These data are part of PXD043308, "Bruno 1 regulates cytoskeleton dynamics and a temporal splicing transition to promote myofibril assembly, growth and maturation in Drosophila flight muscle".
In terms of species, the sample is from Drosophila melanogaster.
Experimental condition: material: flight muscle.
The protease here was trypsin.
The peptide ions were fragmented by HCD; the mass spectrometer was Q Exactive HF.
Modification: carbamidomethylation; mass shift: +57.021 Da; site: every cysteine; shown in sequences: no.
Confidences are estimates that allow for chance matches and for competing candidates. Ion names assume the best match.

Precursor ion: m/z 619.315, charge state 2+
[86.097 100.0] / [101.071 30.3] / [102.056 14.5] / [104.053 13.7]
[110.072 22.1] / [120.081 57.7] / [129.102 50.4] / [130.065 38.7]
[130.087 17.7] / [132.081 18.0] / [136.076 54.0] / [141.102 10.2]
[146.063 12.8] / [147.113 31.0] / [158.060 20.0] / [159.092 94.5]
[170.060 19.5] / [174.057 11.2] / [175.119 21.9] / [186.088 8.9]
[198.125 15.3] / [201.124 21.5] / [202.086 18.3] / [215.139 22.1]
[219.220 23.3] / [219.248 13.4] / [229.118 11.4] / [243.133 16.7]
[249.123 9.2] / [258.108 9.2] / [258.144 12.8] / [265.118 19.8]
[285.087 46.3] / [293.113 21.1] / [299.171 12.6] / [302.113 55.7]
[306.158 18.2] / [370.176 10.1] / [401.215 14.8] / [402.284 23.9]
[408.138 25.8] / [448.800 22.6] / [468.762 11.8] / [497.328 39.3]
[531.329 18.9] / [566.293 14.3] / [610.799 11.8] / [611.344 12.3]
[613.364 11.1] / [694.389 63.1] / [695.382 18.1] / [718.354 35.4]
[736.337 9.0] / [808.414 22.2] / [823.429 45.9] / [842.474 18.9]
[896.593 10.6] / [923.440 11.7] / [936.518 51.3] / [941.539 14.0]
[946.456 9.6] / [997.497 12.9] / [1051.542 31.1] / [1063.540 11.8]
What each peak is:
- 147.113: y1
- 402.284: y3
- 531.329: y4
- 694.389: y5
- 823.429: y6
- 936.518: y7
- 468.762: y7^2+
- 1051.542: y8
- 302.113: b2
- 129.102: y1-18
- 130.087: y1-17
- 610.799: p-17^2+
- 86.097: imm. L/I
- 102.056: imm. E
- 136.076: imm. Y
- 159.092: imm. W
Proposed sequence: WDLEYEVRK
Match probability: 99%
Other contenders: n/a
Chemical formula: C57H84N14O17; Calculated mass: 1236.6139 Da; Intensity explained: 43%; Measured neutral mass: 1236.615 Da